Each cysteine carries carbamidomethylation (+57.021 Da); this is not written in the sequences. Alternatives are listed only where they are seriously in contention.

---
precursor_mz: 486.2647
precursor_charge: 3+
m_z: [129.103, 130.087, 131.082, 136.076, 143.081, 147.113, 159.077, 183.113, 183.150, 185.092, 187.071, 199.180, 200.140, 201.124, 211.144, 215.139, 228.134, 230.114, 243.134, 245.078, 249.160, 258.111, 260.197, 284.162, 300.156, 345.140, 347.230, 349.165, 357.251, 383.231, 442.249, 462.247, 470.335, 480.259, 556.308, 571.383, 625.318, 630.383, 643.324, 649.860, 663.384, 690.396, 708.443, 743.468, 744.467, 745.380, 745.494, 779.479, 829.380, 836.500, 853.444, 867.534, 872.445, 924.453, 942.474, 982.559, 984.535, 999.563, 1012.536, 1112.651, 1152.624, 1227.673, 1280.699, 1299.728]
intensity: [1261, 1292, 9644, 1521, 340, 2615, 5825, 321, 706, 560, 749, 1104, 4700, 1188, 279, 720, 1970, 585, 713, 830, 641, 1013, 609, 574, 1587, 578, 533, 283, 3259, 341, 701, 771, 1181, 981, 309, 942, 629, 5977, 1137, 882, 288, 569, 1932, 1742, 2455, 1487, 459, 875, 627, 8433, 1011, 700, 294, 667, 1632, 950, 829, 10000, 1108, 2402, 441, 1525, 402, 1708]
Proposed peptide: SAADLYGAHTLPIK
Confidence: 0.99
PTMs: none
Elemental formula: C66H105N17O20
Theoretical neutral mass: 1455.7722 Da
Precursor error: +0.1 ppm
Intensity explained: 61%
Bonds covered: 12 of 13
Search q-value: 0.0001
Source protein: Serine/arginine repetitive matrix protein 2-like (LOC113508830, A0A7E5X5N9)
Location: 1138-1151
Taxon: Trichoplusia ni
Measured neutral mass: 1455.772 Da
Matched peaks: {"y9": 999.563, "a2": 131.082, "y8": 836.500, "b2": 159.077, "y3": 357.251, "y1": 147.113, "y10": 1112.651, "y6": 708.443, "internal ADL": 300.156, "y11": 1227.673, "Y immonium": 136.076, "y1-NH3": 130.087, "y1-H2O": 129.103, "y4": 470.335, "internal AAD": 258.111, "precursor-H2O^3": 480.259, "y5": 571.383, "y12^2": 649.860, "y7": 779.479, "internal AD": 187.071, "internal TL": 215.139, "internal LP-CO": 183.150, "y2": 260.197, "b3": 230.114, "b4": 345.140, "y12-H2O": 1280.699, "internal AA": 143.081, "internal LP": 211.144}

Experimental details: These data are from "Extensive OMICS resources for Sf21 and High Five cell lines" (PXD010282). Species in the dataset: Spodoptera frugiperda and Trichoplusia ni. Recorded for this sample: strain: High Five; material: cells; extract: tryptic peptides, high pH reversed-phase prefractionated; method: MaxQuant Andromeda peak list, HCD FTMS. Proteins were digested with trypsin. The software merged each recognised isotope cluster into one peak at charge 1.